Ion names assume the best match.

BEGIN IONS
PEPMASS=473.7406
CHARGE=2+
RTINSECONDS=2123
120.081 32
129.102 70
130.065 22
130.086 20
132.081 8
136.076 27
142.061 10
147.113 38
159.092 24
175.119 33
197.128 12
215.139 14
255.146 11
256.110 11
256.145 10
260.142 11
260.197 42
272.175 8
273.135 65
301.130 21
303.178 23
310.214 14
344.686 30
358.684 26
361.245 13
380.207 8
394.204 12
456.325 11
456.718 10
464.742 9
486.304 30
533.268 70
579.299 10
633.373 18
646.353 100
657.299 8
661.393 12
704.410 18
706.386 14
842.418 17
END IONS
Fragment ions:
y1 +R	175.119
y2 +Q	303.178
y4 +TE	533.268
y5 +I	646.353
b2 +NW	301.130
a2	273.135
immonium W	159.092
Likeliest peptide: NWITEQR (confidence 90%)
Monoisotopic mass: 945.4668 Da
Backbone bonds with an ion: 4 of 6
Measured neutral mass: 945.467 Da
Order taken from the database: N1-W2, T4-E5

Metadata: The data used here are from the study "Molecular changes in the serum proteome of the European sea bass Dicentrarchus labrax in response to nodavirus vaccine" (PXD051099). Sample from Dicentrarchus labrax. The sample: material: blood serum. Enzymatic digestion was performed using trypsin. Mass spectrometer used: Orbitrap Exploris 480.